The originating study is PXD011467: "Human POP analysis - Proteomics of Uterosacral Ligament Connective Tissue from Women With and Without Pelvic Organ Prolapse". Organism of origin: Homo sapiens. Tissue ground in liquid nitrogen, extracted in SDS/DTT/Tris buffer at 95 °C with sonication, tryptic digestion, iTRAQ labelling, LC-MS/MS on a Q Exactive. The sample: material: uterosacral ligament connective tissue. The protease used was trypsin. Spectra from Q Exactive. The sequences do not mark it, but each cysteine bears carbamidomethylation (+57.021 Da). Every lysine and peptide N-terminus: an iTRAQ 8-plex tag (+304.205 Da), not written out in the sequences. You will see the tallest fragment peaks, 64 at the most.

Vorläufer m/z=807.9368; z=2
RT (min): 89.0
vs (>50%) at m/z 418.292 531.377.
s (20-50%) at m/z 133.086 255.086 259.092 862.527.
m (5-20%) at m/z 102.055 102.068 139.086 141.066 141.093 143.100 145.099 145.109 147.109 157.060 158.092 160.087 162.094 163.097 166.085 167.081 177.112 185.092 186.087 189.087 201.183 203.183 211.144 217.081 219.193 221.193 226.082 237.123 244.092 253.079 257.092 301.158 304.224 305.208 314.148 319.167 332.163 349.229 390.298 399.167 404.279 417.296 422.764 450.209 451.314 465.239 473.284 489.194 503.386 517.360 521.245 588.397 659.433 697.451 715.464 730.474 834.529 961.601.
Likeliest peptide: LLPSFVSSENAF
Confidence in the match: 99%
Mods: only the fixed ones
Chemical formula: C68[13C]7H115N16[15N]O22
Monoisotopic mass: 1613.8608 Da
Error: -1.1 ppm
Matched intensity: 35%
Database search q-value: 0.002
From protein: Collagen alpha-3(VI) chain (COL6A3, P12111)
Protein positions: 2815-2826
Organism: Homo sapiens
Observed mass: 1613.859 Da
Specificity: one end was not made by the enzyme
Order not shown by the fragments: P3-S4, S7-N10
Matched peaks:
- 418.292: b1
- 531.377: b2
- 862.527: b5
- 715.464: b4
- 961.601: b6
- 390.298: a1
- 166.085: y1
- 697.451: b4-H2O
- 503.386: a2
- 102.055: Imm-E
- 237.123: y2